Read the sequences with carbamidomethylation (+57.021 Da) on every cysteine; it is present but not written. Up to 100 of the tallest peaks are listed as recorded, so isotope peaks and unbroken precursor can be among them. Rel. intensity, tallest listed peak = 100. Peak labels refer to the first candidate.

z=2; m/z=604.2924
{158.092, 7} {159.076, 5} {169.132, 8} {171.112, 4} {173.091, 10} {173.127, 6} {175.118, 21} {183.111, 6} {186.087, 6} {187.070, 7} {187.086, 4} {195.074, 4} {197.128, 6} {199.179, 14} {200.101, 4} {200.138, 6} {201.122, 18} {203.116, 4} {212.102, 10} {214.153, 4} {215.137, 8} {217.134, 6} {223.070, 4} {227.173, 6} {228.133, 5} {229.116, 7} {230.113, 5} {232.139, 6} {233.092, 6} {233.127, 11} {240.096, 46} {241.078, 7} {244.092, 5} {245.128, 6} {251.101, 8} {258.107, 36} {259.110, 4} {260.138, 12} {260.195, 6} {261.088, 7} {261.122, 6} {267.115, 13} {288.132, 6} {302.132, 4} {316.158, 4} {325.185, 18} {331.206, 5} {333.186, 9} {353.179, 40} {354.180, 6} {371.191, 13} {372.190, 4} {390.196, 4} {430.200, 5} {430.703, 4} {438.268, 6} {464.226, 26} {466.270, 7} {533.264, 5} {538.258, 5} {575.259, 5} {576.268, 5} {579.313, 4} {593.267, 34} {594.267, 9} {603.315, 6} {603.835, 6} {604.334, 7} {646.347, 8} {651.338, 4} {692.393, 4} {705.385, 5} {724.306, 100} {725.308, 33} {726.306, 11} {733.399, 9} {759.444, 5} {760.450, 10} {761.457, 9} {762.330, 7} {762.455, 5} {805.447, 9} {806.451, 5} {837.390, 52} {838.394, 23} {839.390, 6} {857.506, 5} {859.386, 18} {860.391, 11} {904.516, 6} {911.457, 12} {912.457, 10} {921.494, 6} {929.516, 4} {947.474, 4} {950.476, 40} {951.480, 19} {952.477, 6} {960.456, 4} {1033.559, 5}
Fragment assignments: 175.118 [y1] | 232.139 [y2] | 333.186 [y3] | 464.226 [y4] | 593.267 [y5] | 724.306 [y6] | 837.390 [y7] | 950.476 [y8] | 258.107 [b2] | 371.191 [b3] | 158.092 [y1-NH3] | 316.158 [y3-NH3] | 575.259 [y5-H2O] | 288.132 [y5-H2O++] | 240.096 [b2-H2O] | 241.078 [b2-NH3] | 353.179 [b3-H2O] | 230.113 [a2] | 159.076 [internal-TG] | 199.179 [internal-LI-CO] | 217.134 [internal-IM-CO] | 227.173 [internal-LI] | 233.092 [internal-MT] | 245.128 [internal-IM] | 261.088 [internal-ME] | 259.110 [b2 isotope] | 354.180 [b3-H2O isotope] | 372.190 [b3 isotope] | 594.267 [y5 isotope] | 725.308 [y6 isotope] | 726.306 [y6 2nd isotope] | 838.394 [y7 isotope] | 839.390 [y7 2nd isotope] | 951.480 [y8 isotope] | 952.477 [y8 2nd isotope]
Best match: EQLIMEMTGR
Estimated confidence: confident
Modifications: none
Formula: C49H86N14O17S2
Calculated mass: 1206.5737 Da
Explained intensity: 58%
Neutral mass: 1206.570 Da

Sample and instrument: Protease: trypsin. Instrument | Q Exactive.